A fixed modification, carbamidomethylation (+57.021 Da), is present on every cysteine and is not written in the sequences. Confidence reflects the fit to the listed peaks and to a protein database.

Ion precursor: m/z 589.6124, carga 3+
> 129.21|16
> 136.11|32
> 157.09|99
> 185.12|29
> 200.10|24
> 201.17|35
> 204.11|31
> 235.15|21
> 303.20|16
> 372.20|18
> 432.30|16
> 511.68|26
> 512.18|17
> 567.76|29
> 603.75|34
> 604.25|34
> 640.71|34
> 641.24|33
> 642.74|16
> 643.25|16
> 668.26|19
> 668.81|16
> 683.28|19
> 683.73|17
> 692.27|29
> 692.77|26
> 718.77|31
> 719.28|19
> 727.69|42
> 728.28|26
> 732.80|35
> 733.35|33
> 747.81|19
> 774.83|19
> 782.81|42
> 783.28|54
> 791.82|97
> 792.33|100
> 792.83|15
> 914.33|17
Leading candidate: AIAQVGAISAGNDEEVGK plus a calcium ion in place of two protons (+37.947 Da), site not determined 40% or anything else 60%
Annotation: 204.11 is y2, 303.20 is y3, 432.30 is y4, 642.74 is y13^2+, 692.27 is y14^2+, 792.33 is y16^2+, 185.12 is b2, 604.25 is b13^2+, 668.26 is b14^2+, 732.80 is b15^2+, 782.81 is b16^2+, 683.28 is y14-18^2+, 157.09 is a2

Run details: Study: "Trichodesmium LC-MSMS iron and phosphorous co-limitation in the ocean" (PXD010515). Origin (species): Trichodesmium erythraeum IMS101. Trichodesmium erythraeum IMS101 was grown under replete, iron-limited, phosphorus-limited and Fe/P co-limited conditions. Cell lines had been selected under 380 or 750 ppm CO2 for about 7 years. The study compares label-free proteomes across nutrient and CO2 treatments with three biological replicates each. The digestion used trypsin. MS instrument: Orbitrap Fusion. Fragments were measured at unit resolution, so match them within 0.5 m/z.